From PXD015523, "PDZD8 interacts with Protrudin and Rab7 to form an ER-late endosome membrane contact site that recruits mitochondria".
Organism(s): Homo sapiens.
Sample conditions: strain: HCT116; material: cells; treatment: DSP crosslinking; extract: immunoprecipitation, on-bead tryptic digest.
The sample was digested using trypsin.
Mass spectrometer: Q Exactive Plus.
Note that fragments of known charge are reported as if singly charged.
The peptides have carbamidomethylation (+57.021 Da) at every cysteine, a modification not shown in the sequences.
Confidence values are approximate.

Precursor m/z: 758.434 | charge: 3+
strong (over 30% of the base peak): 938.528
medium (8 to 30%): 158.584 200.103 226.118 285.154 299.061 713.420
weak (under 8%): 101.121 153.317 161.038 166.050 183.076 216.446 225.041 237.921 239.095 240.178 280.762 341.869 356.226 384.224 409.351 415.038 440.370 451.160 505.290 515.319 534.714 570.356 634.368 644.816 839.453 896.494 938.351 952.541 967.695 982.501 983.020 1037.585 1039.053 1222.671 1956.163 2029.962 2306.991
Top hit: VANVPNTSLLVNIPQPTPASLK
Est. probability: 90%
Alternatives: none close
Modified residues: none
Elemental formula: C102H173N27O31
Calculated monoisotopic mass: 2272.2791 Da
Matched intensity: 58%
Bonds covered: 7 of 21
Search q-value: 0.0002
Precursor neutral mass: 2272.280 Da
Residues the ladder does not order: V1-N3, P5-L9, L10-N12, P14-Q15, P16-T17, P18-K22
Peak labels: int(PQ) at 226.118, b3 at 285.154, a4 at 356.226, b4 at 384.224, y5 at 515.319, y7 at 713.420, b9 at 896.494, y9 at 938.528, b12 at 1222.671